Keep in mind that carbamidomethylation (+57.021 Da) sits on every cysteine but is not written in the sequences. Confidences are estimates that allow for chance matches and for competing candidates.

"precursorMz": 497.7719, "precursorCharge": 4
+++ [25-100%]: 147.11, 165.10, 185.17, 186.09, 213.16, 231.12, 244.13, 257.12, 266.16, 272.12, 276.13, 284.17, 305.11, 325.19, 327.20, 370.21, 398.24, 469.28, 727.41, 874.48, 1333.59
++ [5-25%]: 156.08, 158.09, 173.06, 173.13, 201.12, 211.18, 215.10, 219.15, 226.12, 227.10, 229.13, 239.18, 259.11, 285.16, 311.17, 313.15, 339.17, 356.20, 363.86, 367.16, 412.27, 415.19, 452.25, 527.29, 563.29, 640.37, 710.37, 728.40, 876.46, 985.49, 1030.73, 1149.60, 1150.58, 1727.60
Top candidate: LVNAAVDGVFQFSIDKHK
Conf.: very high
Chemical formula: C91H142N24O26 | Monoisotopic mass: 1987.0527 Da | Precursor mass error: +2.9 ppm | Share of listed intensity explained: 49% | Bonds covered: 12 of 17 | Organism: Sordaria macrospora | Measured neutral mass: 1987.058 Da
Labelled peaks: 147.11 (y1) | 185.17 (a2) | 213.16 (b2) | 257.12 (int(NAA)) | 266.16 (y2-18) | 272.12 (int(VDG)) | 284.17 (y2) | 285.16 (int(VNA)) | 327.20 (b3) | 398.24 (b4) | 412.27 (y3) | 452.25 (b5-17) | 469.28 (b5) | 527.29 (y4) | 640.37 (y5) | 727.41 (y6) | 874.48 (y7) | 1149.60 (y9)

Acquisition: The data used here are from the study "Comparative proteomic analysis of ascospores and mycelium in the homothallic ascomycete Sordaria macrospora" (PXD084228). Source organism: Sordaria macrospora. Recorded for this sample: genotype: wild type; medium: SWG medium. Proteins were subjected to digestion with trypsin. The mass spectrometer used was Q Exactive HF, with HCD as the fragmentation method.